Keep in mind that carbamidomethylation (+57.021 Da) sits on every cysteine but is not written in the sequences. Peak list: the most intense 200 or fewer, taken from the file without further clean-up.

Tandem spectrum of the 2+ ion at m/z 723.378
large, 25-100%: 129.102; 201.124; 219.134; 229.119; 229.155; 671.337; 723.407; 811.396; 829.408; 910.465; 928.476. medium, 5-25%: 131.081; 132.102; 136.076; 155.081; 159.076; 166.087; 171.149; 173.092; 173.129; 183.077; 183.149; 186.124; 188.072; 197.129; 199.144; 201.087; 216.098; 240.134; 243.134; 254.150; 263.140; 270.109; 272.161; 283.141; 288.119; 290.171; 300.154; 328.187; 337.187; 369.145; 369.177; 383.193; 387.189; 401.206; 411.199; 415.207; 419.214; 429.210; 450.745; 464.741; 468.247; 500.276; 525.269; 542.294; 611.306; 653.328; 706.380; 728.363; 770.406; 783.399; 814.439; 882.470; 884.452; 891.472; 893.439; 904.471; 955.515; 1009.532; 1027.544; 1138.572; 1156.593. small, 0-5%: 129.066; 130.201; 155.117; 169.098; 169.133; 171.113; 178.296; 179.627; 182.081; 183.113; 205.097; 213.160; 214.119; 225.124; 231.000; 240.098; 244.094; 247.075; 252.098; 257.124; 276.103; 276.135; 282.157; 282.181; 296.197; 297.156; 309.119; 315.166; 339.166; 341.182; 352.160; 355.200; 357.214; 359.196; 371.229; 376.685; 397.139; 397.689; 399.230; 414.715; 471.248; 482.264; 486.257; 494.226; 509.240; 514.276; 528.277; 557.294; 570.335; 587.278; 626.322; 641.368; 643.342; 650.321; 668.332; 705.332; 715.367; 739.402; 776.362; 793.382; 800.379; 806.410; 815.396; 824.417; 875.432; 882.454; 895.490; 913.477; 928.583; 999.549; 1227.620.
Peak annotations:
- 132.102: y1 +L
- 219.134: y2 +S
- 290.171: y3 +A
- 419.214: y4 +E
- 904.471: y9
- 429.210: b4
- 542.294: b5 +L
- 671.337: b6 +E
- 728.363: b7 +G
- 829.408: b8 +T
- 415.207: b8++
- 928.476: b9 +V
- 464.741: b9++
- 1027.544: b10 +V
- 514.276: b10++
- 1156.593: b11 +E
- 1227.620: b12 +A
- 201.124: y2-H2O
- 272.161: y3-H2O
- 401.206: y4-H2O
- 500.276: y5-H2O
- 282.157: b3-H2O
- 283.141: b3-NH3
- 411.199: b4-H2O
- 525.269: b5-NH3
- 653.328: b6-H2O
- 811.396: b8-H2O
- 910.465: b9-H2O
- 1009.532: b10-H2O
- 1138.572: b11-H2O
- 643.342: a6
- 999.549: a10
- 131.081: int(GT-CO)
- 159.076: int(GT)
- 171.149: int(VV-CO)
- 173.092: int(EA-CO)
- 183.077: int(EA-H2O)
- 186.124: int(GK)
- 199.144: int(VV)
- 201.087: int(EA)
- 225.124: int(EL-H2O)
- 229.119: int(VE)
- 243.134: int(EL)
- 270.109: int(EGT-H2O)
- 288.119: int(EGT)
- 297.156: int(GKE-H2O)
- 300.154: int(LEG)
- 315.166: int(GKE)
- 328.187: int(VVE)
- 357.214: int(GTVV)
- 371.229: int(KEL)
- 387.189: int(EGTV)
Candidates, best first:
#1 NGKELEGTVVEASL: 0.99
Molecular formula: C61H104N16O24 | Theoretical neutral mass: 1444.7409 Da | Matched intensity: 65% | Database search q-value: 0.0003 | Taxon: Caenorhabditis elegans | Observed mass: 1444.741 Da

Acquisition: Derived from Caenorhabditis elegans. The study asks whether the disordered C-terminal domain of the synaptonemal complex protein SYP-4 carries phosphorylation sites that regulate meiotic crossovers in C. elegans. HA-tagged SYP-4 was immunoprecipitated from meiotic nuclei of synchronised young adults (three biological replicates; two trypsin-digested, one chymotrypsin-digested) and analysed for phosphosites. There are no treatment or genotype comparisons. Conditions of this sample: strain: syp-4::ha(ie29); gfp::cosa-1(meIs8); genotype: HA-tagged SYP-4, GFP-tagged COSA-1; material: meiotic nuclei from germline; time: young adult (48 hours after L1); medium: peptone-enriched nematode growth medium with E. coli OP50; treatment: bait: anti-HA antibody (SYP-4::HA); extract: anti-HA immunoprecipitation, in-gel digestion. The protease used was chymotrypsin.